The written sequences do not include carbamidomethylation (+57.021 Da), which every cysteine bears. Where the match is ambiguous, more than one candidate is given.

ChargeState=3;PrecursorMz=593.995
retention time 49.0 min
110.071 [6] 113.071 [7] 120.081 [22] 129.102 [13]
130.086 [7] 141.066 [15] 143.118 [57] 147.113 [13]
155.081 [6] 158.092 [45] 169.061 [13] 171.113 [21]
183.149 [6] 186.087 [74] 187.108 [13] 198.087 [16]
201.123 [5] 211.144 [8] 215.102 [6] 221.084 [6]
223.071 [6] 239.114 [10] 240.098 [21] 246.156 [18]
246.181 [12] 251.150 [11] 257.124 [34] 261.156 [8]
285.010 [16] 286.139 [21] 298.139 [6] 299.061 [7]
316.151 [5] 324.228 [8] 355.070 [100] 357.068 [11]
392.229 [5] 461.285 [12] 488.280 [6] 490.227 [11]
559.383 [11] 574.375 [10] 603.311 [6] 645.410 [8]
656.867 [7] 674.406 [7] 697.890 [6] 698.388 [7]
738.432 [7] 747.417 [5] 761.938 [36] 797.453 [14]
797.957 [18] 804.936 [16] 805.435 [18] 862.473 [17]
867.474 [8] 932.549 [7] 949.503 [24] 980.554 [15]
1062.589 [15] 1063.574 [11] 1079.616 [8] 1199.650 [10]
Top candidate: NAAPILHLSGMDVTIVK at M+1
Match probability: 90%
Runners-up: none
Molecular formula: C79H135N21O23S
Calculated mass: 1777.9760 Da
Matched intensity: 51%
Bond coverage: 11 of 16
From protein: Acylglycerol kinase, mitochondrial (AGK, Q53H12)
Position in protein: 83-99
Peak assignments: 110.071 immonium H, 129.102 y1-H2O, 130.086 y1-NH3, 147.113 y1, 158.092 a2, 169.061 b2-NH3, 183.149 int. PI-CO, 186.087 b2, 187.108 int. DV-CO, 201.123 int. LS, 211.144 int. PI, 215.102 int. DV, 239.114 b3-H2O, 240.098 b3-NH3, 246.181 y2, 251.150 int. LH, 257.124 b3, 298.139 int. DVT-H2O, 316.151 int. DVT, 324.228 int. PIL, 461.285 int. PILH, 559.383 y5, 574.375 int. PILHL, 656.867 y12²⁺, 674.406 y6, 761.938 y14²⁺, 797.453 y15²⁺, 797.957 y15²⁺+i, 862.473 y8, 949.503 y9, 1062.589 y10, 1199.650 y11

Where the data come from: Source species: Homo sapiens. Digested with trypsin. Which fragmentation method? HCD.